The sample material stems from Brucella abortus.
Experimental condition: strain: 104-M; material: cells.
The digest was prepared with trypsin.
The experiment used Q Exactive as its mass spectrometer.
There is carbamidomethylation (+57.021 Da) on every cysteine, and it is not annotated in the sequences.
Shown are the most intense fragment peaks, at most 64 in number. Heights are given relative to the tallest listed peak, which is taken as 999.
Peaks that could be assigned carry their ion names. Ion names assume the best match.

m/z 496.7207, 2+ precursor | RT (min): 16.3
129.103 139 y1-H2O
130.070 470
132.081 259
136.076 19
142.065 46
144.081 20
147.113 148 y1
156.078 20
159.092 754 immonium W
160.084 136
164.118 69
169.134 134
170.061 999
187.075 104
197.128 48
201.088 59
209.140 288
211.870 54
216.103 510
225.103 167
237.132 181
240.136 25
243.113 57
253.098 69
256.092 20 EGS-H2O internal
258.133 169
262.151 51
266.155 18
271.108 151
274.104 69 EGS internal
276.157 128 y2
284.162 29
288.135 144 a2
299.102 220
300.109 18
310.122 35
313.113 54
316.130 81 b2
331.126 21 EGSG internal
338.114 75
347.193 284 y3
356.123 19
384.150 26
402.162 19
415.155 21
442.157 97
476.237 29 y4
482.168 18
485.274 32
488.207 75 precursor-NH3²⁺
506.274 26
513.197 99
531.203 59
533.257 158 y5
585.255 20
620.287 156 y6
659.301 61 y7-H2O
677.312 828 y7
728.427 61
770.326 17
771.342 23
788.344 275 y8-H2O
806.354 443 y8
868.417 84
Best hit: WEGSGEAEK (prob. 99%)
Elemental formula: C42H61N11O17 | Precursor error: +2.2 ppm | Bond coverage: 8 of 8 | Protein match: GDP-mannose 4,6-dehydratase (gmd, Q57EK3) | Protein positions: 276-284 | Protein's organism: Brucella abortus | Order not shown by the fragments: none